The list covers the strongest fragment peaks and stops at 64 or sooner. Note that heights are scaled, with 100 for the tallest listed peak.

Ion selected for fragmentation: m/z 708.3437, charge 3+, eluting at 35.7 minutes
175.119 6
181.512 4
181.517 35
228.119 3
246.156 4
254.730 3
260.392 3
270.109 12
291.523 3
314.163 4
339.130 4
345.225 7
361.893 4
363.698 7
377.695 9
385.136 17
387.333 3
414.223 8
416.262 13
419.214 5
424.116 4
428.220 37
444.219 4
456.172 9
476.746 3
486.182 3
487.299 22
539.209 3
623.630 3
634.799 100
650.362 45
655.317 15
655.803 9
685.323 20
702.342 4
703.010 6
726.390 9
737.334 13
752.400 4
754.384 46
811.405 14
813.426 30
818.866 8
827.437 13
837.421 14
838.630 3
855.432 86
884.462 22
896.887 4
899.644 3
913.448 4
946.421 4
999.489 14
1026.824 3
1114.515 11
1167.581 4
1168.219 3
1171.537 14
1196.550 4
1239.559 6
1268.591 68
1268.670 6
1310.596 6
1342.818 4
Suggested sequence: ADRTPGGVTPGDDAYYAAVAR [very strong, 99%]
Elemental formula: C91H139N27O32; Calculated mass: 2122.0079 Da; Precursor error: +0.6 ppm; Explained intensity: 81%; Protein match: Kinesin-like protein (CHLRE_09g386700v5, A0A2K3DCE9); Protein positions: 466-486; Organism: Chlamydomonas reinhardtii
Fragment ions:
175.12  y1
246.16  y2
270.11  int. PGD
345.23  y3
377.70  b8²⁺
385.14  int. PGDD
416.26  y4
419.21  b9-H2O²⁺
428.22  b9²⁺
444.22  b4
456.17  int. PGDDA
476.75  b10²⁺
487.30  y5
634.80  y12²⁺
650.36  y6
655.32  b7
655.80  b14²⁺
685.32  y13²⁺
702.34  precursor-H2O³⁺
726.39  a8
737.33  b15²⁺
754.38  b8
813.43  y7
818.87  b16²⁺
827.44  a9
837.42  b9-H2O
855.43  b9
884.46  y8
999.49  y9
1114.52  y10
1171.54  y11
1239.56  b13
1268.59  y12
1310.60  b14

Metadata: Taxon: Chlamydomonas reinhardtii. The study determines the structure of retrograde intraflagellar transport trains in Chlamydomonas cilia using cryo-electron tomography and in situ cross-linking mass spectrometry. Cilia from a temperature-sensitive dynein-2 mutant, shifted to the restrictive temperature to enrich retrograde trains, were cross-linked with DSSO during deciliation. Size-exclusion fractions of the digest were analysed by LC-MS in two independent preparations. Recorded for this sample: strain: CC-4422 (dhc1b-3, mt+); genotype: dhc1b-3 temperature-sensitive dynein-2 heavy chain mutant; material: cilia; treatment: 34 °C for 10 hours, in situ DSSO cross-linking; medium: Tris-acetate-phosphate (TAP); extract: DSSO cross-linked peptides, size exclusion chromatography fraction; fraction: SEC C4. Protease for the digest: trypsin. What were the spectra measured on? Orbitrap Eclipse.